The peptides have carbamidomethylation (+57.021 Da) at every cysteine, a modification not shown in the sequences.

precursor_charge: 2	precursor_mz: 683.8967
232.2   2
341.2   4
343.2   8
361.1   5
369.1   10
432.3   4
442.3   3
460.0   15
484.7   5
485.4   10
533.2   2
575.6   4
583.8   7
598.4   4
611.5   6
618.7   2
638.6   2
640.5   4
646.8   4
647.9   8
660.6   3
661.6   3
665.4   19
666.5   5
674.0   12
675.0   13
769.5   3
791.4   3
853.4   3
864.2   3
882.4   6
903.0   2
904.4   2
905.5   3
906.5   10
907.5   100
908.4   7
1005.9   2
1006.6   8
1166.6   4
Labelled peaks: 485.4 y4 | 598.4 y5 | 907.5 y8 | 1006.6 y9 | 1166.6 y10 | 583.8 y10^2+ | 361.1 b3 | 460.0 b4 | 769.5 b7 | 882.4 b8 | 343.2 b3-H2O | 442.3 b4-H2O | 432.3 a4 | 675.0 precursor-H2O^2+ | 908.4 y8 isotope
Ranking:
* LSCVPVLIFANK[Label:13C(6)] - high
Elemental formula: C57[13C]6H105N15O16S
Theoretical neutral mass: 1365.7786 Da
Precursor mass error: +0.2 ppm
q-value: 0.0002
Organism: Mus musculus

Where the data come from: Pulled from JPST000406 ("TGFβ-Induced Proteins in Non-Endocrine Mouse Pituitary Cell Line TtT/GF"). Sample from Mus musculus. Sample conditions: strain: TtT/GF; material: cultured cells; silac mix: vehicle (light) and SB431542 TGFβ receptor I inhibitor (heavy); fraction: fraction 22. For digestion, trypsin was used. Measured on LTQ Orbitrap. Expect fragment mass errors of up to 0.5 m/z.